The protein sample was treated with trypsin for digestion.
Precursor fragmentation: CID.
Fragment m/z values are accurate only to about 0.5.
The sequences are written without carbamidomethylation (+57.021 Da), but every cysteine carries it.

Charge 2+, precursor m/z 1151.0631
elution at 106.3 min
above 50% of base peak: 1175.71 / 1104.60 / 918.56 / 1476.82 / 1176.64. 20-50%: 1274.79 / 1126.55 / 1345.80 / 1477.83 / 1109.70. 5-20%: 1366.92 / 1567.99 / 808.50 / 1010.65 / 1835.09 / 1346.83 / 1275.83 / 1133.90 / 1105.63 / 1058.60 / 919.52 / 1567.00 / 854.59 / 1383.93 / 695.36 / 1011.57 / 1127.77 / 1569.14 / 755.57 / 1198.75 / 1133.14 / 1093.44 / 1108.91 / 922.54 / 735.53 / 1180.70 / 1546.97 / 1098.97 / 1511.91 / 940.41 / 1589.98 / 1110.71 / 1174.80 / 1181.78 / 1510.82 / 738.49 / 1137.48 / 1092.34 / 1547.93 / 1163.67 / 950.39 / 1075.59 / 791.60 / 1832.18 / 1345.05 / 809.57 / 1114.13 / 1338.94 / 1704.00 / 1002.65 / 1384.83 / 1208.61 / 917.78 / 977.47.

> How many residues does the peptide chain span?
It has 21 residues.

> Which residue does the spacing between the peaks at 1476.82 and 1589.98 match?
Difference 113.16, in line with leucine or isoleucine (L/I) (residue mass 113.08).

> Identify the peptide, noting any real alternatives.
ANLGNQNIMAVAWYQNSAEAK[Label:13C(6)15N(2)], near certain, 99%

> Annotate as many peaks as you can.
695.36 b7-NH3; 738.49 y7-NH3; 755.57 y7; 808.50 b8-NH3; 809.57 b8-NH3 iso1; 918.56 y8; 919.52 y8 iso1; 1010.65 b10-NH3; 1011.57 b10-NH3 iso1; 1058.60 y19++; 1104.60 y9; 1105.63 y9 iso1; 1109.70 b11-NH3; 1110.71 b11-NH3 iso1; 1126.55 b11; 1175.71 y10; 1176.64 y10 iso1; 1180.70 b12-NH3; 1181.78 b12-NH3 iso1; 1274.79 y11; 1275.83 y11 iso1; 1345.80 y12; 1346.83 y12 iso1; 1383.93 b13; 1384.83 b13 iso1; 1476.82 y13; 1477.83 y13 iso1; 1546.97 b14; 1547.93 b14 iso1; 1589.98 y14; 1704.00 y15

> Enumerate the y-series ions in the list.
y7, y8, y9, y10, y11, y12, y13, y14, y15 and y19.